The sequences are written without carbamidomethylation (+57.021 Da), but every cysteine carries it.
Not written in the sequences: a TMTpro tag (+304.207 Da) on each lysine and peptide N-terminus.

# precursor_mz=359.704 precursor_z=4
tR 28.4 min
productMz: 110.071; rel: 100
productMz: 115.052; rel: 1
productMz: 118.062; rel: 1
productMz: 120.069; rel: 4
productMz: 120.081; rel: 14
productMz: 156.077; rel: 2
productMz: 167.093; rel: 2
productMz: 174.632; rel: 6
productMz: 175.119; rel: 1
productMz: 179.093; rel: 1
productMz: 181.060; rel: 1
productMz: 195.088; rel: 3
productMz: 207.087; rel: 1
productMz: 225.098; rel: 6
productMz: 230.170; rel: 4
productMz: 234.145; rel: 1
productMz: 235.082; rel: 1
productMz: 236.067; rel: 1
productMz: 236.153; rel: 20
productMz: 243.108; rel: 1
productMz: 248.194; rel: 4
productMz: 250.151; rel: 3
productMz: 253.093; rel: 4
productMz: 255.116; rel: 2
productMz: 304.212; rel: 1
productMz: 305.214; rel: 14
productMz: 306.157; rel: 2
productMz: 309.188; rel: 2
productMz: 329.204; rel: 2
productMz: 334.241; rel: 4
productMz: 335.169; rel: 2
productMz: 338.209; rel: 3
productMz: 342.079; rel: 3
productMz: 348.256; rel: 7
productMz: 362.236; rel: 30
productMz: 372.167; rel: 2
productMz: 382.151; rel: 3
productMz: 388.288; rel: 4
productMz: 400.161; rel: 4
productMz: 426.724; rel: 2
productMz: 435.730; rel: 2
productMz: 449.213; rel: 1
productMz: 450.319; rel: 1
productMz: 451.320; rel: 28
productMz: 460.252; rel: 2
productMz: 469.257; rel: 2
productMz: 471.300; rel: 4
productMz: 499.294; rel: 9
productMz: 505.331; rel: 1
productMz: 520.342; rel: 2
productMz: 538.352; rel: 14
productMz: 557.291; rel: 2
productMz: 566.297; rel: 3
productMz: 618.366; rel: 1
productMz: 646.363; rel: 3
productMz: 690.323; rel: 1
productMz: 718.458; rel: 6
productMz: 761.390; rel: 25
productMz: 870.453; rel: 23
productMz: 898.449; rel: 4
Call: GHFDHSK
How sure: confident
Other contenders: none close
Elemental formula: C52[13C]14H100N14[15N]4O17
Monoisotopic mass: 1434.7865 Da
Cleavages seen: 6 of 6
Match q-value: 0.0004
Residues the ladder does not order: none
Explained peaks: [(110.071, "H immonium"), (120.081, "F immonium"), (207.087, "int(HS-H2O)"), (225.098, "int(HS)"), (250.151, "b2 2+"), (253.093, "int(DH)"), (305.214, "whole tag"), (329.204, "y3-H2O 2+"), (334.241, "a1"), (338.209, "y3 2+"), (362.236, "b1"), (400.161, "int(HFD)"), (451.320, "y1"), (460.252, "y5-H2O 2+"), (469.257, "y5 2+"), (471.300, "a2"), (499.294, "b2"), (520.342, "y2-H2O"), (538.352, "y2"), (618.366, "a3"), (646.363, "b3"), (761.390, "b4"), (870.453, "a5"), (898.449, "b5")]

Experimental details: The sample was sourced from Rattus norvegicus. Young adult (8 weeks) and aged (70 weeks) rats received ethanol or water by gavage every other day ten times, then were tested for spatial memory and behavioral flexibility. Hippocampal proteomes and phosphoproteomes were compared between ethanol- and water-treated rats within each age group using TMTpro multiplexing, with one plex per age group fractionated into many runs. The peptides come from proteins digested with trypsin. What were the spectra measured on? Q Exactive HF.